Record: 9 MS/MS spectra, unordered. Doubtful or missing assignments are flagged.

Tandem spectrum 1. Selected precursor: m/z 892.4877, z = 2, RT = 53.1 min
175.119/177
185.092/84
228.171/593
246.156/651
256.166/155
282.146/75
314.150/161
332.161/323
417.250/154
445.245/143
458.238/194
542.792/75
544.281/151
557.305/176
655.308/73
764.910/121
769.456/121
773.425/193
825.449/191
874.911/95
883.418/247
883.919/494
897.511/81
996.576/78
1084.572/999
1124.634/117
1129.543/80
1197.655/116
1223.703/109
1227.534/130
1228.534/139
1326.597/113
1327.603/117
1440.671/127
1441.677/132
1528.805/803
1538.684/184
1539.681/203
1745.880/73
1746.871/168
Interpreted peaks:
- 175.12: y1
- 773.43: y8
- 1084.57: y11
- 542.79: y11^2+
- 1197.66: y12
- 1528.81: y15
- 764.91: y15^2+
- 256.17: b2
- 228.17: a2
- 314.15: internal PSF-H2O
- 332.16: internal PSF
- 445.25: internal PSFL
Top candidate: [Carbamidomethyl]-VVPSFLPVDQGGSLVGR - less likely, 30%

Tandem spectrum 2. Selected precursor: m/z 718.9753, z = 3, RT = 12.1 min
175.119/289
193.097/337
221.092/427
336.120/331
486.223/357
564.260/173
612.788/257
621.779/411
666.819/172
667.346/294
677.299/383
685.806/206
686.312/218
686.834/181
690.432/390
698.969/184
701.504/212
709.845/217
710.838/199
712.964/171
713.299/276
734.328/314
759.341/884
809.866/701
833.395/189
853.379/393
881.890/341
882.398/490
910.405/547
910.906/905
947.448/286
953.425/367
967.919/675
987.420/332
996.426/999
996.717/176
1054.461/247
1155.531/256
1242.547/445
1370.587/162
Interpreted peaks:
- 175.12: y1
- 759.34: y5
- 953.43: y7
- 1054.46: y8
- 1242.55: y10
- 621.78: y10^2+
- 685.81: y11^2+
- 809.87: y13^2+
- 853.38: y14^2+
- 881.89: y15^2+
- 910.41: y16^2+
- 967.92: y17^2+
- 996.43: y18^2+
- 221.09: b2
- 336.12: b3
- 677.30: y11-NH3^2+
- 987.42: y18-H2O^2+
- 193.10: a2
- 712.96: p-H2O^3+
- 713.30: p-NH3^3+
- 686.31: y11^2+ isotope
- 882.40: y15^2+ isotope
- 910.91: y16^2+ isotope
Top candidate: YGDGGSTFQSTTGHC[Carbamidomethyl]VH[Carbamidomethyl]MR - less likely, 30%; YGDGGSTFQSTTGH[Carbamidomethyl]C[Carbamidomethyl]VHMR - less likely, 25%; YGDGGSTFQSTTGHC[Carbamidomethyl]VHM[Carbamidomethyl]R - less likely, 20%
Positional isomers that this scan does not fully resolve.

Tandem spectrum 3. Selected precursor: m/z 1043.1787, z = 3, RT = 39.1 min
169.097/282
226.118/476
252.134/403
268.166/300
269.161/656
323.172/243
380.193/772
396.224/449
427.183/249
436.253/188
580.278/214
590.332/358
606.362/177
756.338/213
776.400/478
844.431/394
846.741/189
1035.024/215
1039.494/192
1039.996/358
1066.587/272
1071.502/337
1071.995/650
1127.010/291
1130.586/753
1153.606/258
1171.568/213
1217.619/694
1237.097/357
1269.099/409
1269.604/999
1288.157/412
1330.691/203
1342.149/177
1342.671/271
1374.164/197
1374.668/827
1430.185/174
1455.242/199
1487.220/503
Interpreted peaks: -
Top candidate: no reliable match

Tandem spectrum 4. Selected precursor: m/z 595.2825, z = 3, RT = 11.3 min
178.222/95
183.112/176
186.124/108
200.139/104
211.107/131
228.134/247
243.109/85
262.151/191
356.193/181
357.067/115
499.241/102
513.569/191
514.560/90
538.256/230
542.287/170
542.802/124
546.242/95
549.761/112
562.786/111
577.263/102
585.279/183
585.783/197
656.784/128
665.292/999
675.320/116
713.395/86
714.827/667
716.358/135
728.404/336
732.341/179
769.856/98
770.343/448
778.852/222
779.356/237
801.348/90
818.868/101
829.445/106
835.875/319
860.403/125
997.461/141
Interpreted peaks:
- 262.15: y2
- 538.26: y4
- 732.34: y5
- 860.40: y6
- 997.46: y7
- 499.24: y7^2+
- 549.76: y8^2+
- 585.28: y9^2+
- 665.29: y10^2+
- 714.83: y11^2+
- 778.85: y12^2+
- 835.88: y13^2+
- 228.13: b2
- 356.19: b3
- 656.78: y10-NH3^2+
- 769.86: y12-H2O^2+
- 211.11: b2-NH3
- 770.34: b7-NH3
- 200.14: a2
- 243.11: internal NQ
- 585.78: y9^2+ isotope
- 779.36: y12^2+ isotope
Top candidate: LNQVC[Carbamidomethyl]ATHQH[Carbamidomethyl]FESR - more likely than not, 70%

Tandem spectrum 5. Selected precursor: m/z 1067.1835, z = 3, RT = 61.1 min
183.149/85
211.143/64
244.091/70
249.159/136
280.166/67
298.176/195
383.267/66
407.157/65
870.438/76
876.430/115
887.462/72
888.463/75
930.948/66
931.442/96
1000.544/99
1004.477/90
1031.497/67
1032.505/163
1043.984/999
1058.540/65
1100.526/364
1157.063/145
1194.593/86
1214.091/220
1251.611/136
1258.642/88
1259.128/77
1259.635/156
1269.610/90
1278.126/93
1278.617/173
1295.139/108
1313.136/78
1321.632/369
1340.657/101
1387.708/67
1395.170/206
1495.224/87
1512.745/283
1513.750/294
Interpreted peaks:
- 1043.98: y20^2+
- 1100.53: y21^2+
- 1157.06: y22^2+
- 1214.09: y23^2+
- 1278.13: y24^2+
- 1321.63: y25^2+
- 1395.17: y26^2+
- 1495.22: y28^2+
- 211.14: b2
- 298.18: b3
- 887.46: b8
- 1000.54: b9
- 1269.61: y24-NH3^2+
- 1313.14: y25-NH3^2+
- 280.17: b3-H2O
- 870.44: b8-NH3
- 183.15: a2
- 888.46: b8 isotope
- 1278.62: y24^2+ isotope
Top candidate: LPSLFSQNIIPEYGMFQGMRGGGAFPGGS[Formyl]R - less likely, 30%

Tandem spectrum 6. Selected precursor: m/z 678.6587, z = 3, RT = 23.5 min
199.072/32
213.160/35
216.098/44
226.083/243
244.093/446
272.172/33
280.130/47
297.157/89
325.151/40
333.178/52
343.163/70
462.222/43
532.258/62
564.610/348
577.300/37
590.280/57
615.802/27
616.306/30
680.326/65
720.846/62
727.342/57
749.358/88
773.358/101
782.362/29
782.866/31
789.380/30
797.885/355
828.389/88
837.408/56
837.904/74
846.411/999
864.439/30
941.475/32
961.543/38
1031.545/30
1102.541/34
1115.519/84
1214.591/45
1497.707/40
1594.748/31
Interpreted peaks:
- 333.18: y3
- 462.22: y4
- 590.28: y5
- 727.34: y6
- 828.39: y7
- 941.48: y8
- 1115.52: y9
- 1214.59: y10
- 720.85: y12^2+
- 1497.71: y13
- 749.36: y13^2+
- 1594.75: y14
- 797.89: y14^2+
- 846.41: y15^2+
- 564.61: y15^3+
- 244.09: b2
- 343.16: b3
- 837.41: y15-H2O^2+
- 837.90: y15-NH3^2+
- 226.08: b2-H2O
- 325.15: b3-H2O
- 216.10: a2
- 577.30: internal PPGPEV
Top candidate: ENVPPGPEVC[Propionamide]ITHQEGEK - highly likely, 90%
Elemental formula: C86H136N24O31S; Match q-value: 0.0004; Taxon: Homo sapiens

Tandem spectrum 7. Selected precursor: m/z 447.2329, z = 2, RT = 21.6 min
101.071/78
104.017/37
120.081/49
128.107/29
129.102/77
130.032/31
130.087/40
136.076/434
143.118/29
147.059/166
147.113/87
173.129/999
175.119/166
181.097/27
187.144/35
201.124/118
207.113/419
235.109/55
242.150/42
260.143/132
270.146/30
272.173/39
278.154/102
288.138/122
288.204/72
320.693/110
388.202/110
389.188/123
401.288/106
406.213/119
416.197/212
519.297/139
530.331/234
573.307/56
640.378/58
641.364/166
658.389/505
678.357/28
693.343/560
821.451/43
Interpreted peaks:
- 147.11: y1
- 278.15: y2
- 406.21: y3
- 519.30: y4
- 693.34: y5
- 201.12: b2
- 129.10: y1-H2O
- 130.09: y1-NH3
- 260.14: y2-H2O
- 388.20: y3-H2O
- 389.19: y3-NH3
- 173.13: a2
- 416.20: internal C[Propionamide]IQ
- 101.07: imm Q
Top candidate: SLC[Propionamide]IQMK - highly likely, 90%
Elemental formula: C37H68N10O11S2; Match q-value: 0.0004; Taxon: Homo sapiens

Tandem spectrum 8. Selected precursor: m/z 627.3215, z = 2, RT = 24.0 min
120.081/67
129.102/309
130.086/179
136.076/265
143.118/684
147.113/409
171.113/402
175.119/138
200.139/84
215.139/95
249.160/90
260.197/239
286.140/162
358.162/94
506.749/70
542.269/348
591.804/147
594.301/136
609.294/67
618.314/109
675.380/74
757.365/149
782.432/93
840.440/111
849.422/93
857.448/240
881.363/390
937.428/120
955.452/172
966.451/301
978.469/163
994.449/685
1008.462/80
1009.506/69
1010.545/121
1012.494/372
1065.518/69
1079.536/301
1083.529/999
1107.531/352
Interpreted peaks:
- 147.11: y1
- 260.20: y2
- 840.44: y8
- 1012.49: y10
- 506.75: y10^2+
- 1083.53: y11
- 542.27: y11^2+
- 591.80: y12^2+
- 171.11: b2
- 881.36: b10
- 994.45: b11
- 1107.53: b12
- 129.10: y1-H2O
- 130.09: y1-NH3
- 1065.52: y11-H2O
- 143.12: a2
- 966.45: a11
- 1079.54: a12
- 618.31: p-H2O^2+
Top candidate: AVAGDASESALLK and a sodium ion in place of a proton (+21.982 Da), position not fixed by the fragments - highly likely, 90%
Taxon: Homo sapiens

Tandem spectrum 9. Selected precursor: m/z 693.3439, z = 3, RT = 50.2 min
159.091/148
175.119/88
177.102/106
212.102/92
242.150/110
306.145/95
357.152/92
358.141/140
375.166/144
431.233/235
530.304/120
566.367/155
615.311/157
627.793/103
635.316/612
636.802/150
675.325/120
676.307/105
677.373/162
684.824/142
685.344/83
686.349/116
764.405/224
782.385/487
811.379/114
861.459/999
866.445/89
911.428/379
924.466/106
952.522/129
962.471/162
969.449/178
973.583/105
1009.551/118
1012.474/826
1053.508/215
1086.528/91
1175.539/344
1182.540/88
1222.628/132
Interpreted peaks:
- 175.12: y1
- 530.30: y5
- 677.37: y6
- 764.41: y7
- 861.46: y8
- 431.23: y8^2+
- 242.15: b2
- 969.45: b9
- 306.15: internal SFA
Top candidate: LQGINC[Propionamide]GPDFTPSFANLGR - less likely, 35%

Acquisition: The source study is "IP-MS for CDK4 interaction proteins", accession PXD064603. Source organism: Homo sapiens. The protease here was trypsin. Instrument: Orbitrap Fusion Lumos, HCD.